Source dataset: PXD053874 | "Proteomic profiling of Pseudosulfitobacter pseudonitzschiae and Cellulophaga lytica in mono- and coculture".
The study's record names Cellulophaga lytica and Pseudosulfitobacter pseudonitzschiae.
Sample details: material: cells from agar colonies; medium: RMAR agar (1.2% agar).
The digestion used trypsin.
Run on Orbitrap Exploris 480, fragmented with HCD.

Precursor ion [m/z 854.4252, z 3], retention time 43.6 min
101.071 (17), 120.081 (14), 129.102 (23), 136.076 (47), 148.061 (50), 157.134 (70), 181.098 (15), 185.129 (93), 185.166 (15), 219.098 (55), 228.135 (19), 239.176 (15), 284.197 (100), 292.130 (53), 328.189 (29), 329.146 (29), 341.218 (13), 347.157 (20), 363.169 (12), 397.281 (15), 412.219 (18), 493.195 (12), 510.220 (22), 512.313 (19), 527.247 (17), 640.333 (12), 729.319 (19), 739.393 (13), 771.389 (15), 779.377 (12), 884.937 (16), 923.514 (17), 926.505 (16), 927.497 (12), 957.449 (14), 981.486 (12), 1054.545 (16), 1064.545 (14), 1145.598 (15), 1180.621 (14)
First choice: AIVIDPSNLMADINKENNVYQAE [fairly confident, 90%]
Mods: none
Monoisotopic mass: 2560.2479 Da
Backbone bonds with an ion: 9 of 22
Protein: Peptidase M1 membrane alanine aminopeptidase (Celly_1304, F0RH91)
Position in protein: 597-619
Identified fragments: b3 = 284.197 | b2 = 185.129 | a2 = 157.134 | y2 = 219.098 | int(YQ) = 292.130 | y1 = 148.061 | immonium Y = 136.076 | int(VID) = 328.189 | y3-H2O = 329.146 | y4 = 510.220 | y3 = 347.157 | b5 = 512.313 | int(NL) = 228.135 | int(PSNL) = 412.219 | immonium Q = 101.071 | b9 = 923.514 | b4 = 397.281 | int(YQA) = 363.169 | y4-NH3 = 493.195